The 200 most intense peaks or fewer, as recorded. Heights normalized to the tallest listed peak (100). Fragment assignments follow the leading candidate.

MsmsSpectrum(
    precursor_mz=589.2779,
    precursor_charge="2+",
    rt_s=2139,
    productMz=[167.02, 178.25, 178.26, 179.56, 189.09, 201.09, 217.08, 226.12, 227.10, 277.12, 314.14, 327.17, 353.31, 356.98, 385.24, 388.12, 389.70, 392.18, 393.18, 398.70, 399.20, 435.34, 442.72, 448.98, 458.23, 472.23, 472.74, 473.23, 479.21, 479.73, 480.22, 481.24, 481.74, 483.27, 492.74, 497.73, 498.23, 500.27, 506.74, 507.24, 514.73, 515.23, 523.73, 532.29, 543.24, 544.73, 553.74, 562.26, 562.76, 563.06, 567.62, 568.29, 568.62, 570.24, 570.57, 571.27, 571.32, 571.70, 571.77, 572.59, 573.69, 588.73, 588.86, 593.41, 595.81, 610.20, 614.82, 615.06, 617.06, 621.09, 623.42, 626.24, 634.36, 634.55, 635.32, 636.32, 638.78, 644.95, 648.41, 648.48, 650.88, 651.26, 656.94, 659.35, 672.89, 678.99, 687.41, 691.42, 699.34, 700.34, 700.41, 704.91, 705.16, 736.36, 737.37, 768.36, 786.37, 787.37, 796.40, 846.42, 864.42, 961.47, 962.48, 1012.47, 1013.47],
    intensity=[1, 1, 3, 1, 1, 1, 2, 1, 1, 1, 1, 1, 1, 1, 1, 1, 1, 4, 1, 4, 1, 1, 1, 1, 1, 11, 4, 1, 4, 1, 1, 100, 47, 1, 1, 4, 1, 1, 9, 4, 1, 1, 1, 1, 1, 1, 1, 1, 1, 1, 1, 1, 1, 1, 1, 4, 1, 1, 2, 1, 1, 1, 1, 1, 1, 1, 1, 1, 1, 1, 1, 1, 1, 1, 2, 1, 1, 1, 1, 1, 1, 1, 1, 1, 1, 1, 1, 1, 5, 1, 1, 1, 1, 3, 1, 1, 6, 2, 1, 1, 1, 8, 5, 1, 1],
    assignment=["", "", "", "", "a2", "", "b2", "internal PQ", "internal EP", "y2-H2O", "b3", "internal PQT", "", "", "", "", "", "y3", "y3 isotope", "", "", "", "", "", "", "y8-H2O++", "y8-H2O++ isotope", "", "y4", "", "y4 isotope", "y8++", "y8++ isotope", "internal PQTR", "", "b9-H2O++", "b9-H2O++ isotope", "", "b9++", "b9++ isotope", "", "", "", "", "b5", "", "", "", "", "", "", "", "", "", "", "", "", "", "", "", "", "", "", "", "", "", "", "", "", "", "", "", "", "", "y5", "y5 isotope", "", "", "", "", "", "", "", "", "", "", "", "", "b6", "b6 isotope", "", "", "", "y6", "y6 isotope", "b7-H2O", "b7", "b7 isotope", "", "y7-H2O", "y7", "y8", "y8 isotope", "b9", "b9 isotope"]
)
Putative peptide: SEPQTRSPEF
Chance of being right: 99%
Next best: -
Mods: none
Molecular formula: C50H76N14O19
Theoretical neutral mass: 1176.5411 Da
Precursor error: +0.1 ppm
Intensity explained: 86%
Bond coverage: 7 of 9
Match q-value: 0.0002
Species: Homo sapiens

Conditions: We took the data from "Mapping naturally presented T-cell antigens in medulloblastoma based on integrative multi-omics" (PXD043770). The sample originates from Homo sapiens. Conditions of this sample: material: brain tumor tissue; clinical group: medulloblastoma; extract: HLA class I immunoprecipitation (W6/32). These peptides were analyzed without prior protease digestion. Spectra from Orbitrap Fusion Lumos, fragmentation method CID.